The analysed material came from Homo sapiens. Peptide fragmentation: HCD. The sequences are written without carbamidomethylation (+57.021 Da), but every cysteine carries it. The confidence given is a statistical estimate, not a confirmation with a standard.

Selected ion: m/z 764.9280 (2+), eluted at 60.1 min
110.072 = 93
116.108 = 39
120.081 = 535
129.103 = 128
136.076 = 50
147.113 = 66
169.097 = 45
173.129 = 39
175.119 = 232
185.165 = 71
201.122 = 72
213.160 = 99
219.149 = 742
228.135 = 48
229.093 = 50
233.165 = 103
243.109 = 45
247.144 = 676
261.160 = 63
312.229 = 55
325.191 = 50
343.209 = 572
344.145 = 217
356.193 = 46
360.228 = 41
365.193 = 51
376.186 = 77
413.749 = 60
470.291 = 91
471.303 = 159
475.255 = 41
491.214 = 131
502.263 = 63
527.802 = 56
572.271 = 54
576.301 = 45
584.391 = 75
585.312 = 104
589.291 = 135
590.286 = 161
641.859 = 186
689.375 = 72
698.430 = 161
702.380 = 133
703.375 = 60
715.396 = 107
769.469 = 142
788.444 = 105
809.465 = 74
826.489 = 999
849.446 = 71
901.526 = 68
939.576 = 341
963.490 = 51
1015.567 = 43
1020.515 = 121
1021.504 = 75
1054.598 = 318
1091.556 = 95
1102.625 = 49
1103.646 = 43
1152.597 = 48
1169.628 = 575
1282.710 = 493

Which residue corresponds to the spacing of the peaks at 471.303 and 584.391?
The interval measures 113.088 and matches leucine or isoleucine (L/I), residue mass 113.084.

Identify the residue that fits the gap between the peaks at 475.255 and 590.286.
The residue matching the gap of 115.031 is aspartate (D), residue mass 115.027.

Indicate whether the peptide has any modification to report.
No modification to report.

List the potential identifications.
VFLDDIGANLKPAR (prob. 0.99)

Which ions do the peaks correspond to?
175.119  y(1)
343.209  y(3)
471.303  y(4)
584.391  y(5)
698.430  y(6)
769.469  y(7)
826.489  y(8)
413.749  y(8)²⁺
939.576  y(9)
470.291  y(9)²⁺
1054.598  y(10)
527.802  y(10)²⁺
1169.628  y(11)
585.312  y(11)²⁺
1282.710  y(12)
641.859  y(12)²⁺
715.396  y(13)²⁺
247.144  b(2)
360.228  b(3)
475.255  b(4)
590.286  b(5)
809.465  y(8)-NH3
1152.597  y(11)-NH3
572.271  b(5)-H2O
219.149  a(2)
169.097  internal PA
228.135  internal NL
233.165  internal FL-CO
243.109  internal GAN
261.160  internal FL
344.145  internal LDD
356.193  internal IGAN
376.186  internal FLD
491.214  internal FLDD
120.081  Imm-F

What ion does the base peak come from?
mz=826.489; ion=y(8); description=the last 8 residues (GANLKPAR), charge 1+